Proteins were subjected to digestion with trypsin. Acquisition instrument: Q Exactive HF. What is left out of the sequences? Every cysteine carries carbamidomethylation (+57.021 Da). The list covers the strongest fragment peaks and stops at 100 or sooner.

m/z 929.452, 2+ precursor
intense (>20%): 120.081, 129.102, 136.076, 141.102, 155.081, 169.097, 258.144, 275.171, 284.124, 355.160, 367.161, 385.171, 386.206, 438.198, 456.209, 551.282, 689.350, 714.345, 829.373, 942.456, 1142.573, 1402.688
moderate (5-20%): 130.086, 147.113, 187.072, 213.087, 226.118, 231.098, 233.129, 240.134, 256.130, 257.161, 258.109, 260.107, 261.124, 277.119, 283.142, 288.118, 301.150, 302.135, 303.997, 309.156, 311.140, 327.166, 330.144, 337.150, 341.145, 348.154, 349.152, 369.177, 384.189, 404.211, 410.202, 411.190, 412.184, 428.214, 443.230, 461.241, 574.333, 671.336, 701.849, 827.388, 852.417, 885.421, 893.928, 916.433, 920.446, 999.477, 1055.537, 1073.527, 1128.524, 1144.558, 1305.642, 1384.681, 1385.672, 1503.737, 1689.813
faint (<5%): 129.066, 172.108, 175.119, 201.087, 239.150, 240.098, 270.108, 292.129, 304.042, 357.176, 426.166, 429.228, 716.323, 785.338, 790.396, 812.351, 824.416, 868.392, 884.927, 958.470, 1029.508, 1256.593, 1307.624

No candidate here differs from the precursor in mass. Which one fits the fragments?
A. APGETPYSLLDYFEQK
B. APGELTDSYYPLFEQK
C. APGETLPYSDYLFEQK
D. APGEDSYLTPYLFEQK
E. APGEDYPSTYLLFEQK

Answer: A

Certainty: 99%
Marked peaks:
y1 147.113
y2 275.171
y3 404.211
y4 551.282
y5 714.345
y6 829.373
y7 942.456
y8 1055.537
y9 1142.573
y10 1305.642
y11 1402.688
y11^2 701.849
y12 1503.737
y14 1689.813
y15^2 893.928
b2 169.097
b3 226.118
b4 355.160
b5 456.209
b7 716.323
b9 916.433
b11 1144.558
b12 1307.624
y1-H2O 129.102
y1-NH3 130.086
y2-H2O 257.161
y2-NH3 258.144
y3-H2O 386.206
y6-NH3 812.351
y11-H2O 1384.681
y11-NH3 1385.672
y15-H2O^2 884.927
y15-NH3^2 885.421
b4-H2O 337.150
b5-H2O 438.198
b8-H2O 785.338
a2 141.102
a4 327.166
a5 428.214
p-H2O^2 920.446
PG internal 155.081
GE internal 187.072
ET-H2O internal 213.087
ET internal 231.098
PY-CO internal 233.129
EQ-H2O internal 240.098
EQ internal 258.109
PY internal 261.124
GET-H2O internal 270.108
FE internal 277.119
YF-CO internal 283.142
PGE internal 284.124
GET internal 288.118
YF internal 311.140
PYS-H2O internal 330.144
PYS internal 348.154
PGET internal 385.171
DYF internal 426.166
PYSL internal 461.241
PYSLLD internal 689.350
imm(F) 120.081
imm(Y) 136.076